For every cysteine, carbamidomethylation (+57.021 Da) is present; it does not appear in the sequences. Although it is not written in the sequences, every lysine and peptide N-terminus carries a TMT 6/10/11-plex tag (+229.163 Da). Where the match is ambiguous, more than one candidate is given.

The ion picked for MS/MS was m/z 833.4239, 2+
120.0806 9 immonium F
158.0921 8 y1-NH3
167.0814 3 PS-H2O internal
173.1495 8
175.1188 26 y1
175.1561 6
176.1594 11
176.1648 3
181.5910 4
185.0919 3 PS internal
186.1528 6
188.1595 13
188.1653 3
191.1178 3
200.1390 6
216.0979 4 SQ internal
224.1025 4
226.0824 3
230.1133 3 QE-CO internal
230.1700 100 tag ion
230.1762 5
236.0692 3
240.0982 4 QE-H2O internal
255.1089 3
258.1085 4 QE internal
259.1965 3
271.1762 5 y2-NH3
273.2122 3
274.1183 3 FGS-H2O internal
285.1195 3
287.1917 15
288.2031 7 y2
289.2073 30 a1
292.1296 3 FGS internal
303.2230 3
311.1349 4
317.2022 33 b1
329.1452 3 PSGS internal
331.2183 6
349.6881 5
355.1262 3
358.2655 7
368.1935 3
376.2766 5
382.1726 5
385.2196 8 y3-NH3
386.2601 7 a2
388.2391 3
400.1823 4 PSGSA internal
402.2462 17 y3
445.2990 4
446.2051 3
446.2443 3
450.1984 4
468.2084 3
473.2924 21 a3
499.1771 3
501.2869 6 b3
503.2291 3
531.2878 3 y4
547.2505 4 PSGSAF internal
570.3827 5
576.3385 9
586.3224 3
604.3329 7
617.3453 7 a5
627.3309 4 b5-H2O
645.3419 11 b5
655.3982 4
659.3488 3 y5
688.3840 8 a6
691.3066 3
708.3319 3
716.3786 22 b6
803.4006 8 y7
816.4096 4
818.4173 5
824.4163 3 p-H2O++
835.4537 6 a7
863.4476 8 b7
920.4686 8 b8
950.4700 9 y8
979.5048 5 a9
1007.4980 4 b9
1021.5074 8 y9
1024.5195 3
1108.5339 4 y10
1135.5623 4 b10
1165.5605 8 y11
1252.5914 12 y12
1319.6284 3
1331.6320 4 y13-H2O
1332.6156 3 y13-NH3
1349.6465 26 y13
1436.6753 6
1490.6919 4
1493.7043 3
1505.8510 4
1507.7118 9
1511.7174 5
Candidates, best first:
- SPSGSAFGSQENLR [99%]
Modified residues: only the fixed ones
Chemical formula: C67[13C]4H113N20[15N]O25
Error: +0.7 ppm
Cleavages seen: 13 of 13
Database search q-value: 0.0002

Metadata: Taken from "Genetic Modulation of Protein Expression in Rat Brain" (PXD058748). This sample is of Rattus norvegicus origin. Conditions of this sample: material: whole brain. Proteins were subjected to digestion with trypsin. The peptide ions were fragmented by HCD; the mass spectrometer was Orbitrap Fusion.